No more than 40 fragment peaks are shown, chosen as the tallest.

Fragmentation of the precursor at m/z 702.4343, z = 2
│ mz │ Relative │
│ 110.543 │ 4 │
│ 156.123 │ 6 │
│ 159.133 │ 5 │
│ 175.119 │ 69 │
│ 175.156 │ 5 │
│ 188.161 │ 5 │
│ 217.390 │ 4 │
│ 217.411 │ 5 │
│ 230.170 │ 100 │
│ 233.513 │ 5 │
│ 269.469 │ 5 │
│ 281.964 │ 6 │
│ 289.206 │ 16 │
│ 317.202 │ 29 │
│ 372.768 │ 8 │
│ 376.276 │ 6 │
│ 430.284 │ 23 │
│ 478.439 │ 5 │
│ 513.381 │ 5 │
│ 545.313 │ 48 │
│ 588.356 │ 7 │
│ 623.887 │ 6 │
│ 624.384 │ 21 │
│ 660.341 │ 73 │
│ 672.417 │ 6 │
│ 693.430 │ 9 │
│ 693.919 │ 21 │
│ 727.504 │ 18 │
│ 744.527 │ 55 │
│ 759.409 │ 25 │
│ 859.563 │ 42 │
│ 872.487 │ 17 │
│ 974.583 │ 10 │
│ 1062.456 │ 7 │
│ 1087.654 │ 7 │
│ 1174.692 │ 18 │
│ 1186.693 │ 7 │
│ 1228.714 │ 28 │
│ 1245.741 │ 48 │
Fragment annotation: 175.119 y1 | 744.527 y4 | 372.768 y4++ | 859.563 y5 | 974.583 y6 | 1087.654 y7 | 317.202 b1 | 430.284 b2 | 545.313 b3 | 660.341 b4 | 759.409 b5 | 872.487 b6 | 727.504 y4-NH3 | 289.206 a1 | 693.430 precursor-H2O++ | 693.919 precursor-NH3++ | 230.170 cleaved tag
Best candidate: [TMT6plex]-SLDDVIK[TMT6plex]R (99%)
Formula: C56[13C]8H112N14[15N]2O18 | Calculated mass: 1402.8550 Da | Intensity explained: 73% | Backbone bonds with an ion: 7 of 7 | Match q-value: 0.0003 | Protein match: Aldehyde dehydrogenase 1A1 (ALDH1A1, P00352) | Precursor neutral mass: 1402.854 Da | Order taken from the database: none

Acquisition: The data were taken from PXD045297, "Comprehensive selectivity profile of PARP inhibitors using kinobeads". The sample was sourced from Homo sapiens. Experimental condition: material: lysate mix of HEK293, K-562, HepG2 cells and placenta; method: kinobeads pull-down, TMT labelled. Enzymatic digestion was performed using trypsin.